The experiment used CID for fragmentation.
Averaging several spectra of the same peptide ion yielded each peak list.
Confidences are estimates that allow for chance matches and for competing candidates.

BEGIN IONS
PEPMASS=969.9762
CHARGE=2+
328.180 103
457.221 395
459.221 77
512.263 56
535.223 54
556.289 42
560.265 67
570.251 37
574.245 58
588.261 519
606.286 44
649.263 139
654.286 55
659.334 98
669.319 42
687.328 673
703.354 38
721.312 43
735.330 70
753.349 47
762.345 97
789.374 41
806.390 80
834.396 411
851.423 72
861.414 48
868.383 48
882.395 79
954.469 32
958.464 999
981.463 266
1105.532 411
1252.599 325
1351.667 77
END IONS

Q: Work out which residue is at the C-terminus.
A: Residue: arginine (R).

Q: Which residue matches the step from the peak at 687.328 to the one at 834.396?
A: A difference of 147.068 is observed; it matches phenylalanine (F), residue mass 147.068.

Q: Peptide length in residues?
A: Peptide length = 16 residues.

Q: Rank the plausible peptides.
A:
#1 DIVEMVFFPVINEAC[+57.0215]R - 0.99

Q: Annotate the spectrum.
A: b3 = 328.180, b4 = 457.221, internal-VEMV = 459.221, y4 = 535.223, a5 = 560.265, b5-H2O = 570.251, b5 = 588.261, y5 = 649.263, a6 = 659.334, b6-H2O = 669.319, b6 = 687.328, y6 = 762.345, a7 = 806.390, b7 = 834.396, y7 = 861.414, y8 = 958.464, b8 = 981.463, y9 = 1105.532, y10 = 1252.599, y11 = 1351.667

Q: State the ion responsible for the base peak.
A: Ion y8 is the peak at m/z 958.464: the last 8 residues (PVINEACR), charge 1+.

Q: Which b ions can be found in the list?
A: b3, b4, b5, b6, b7 and b8.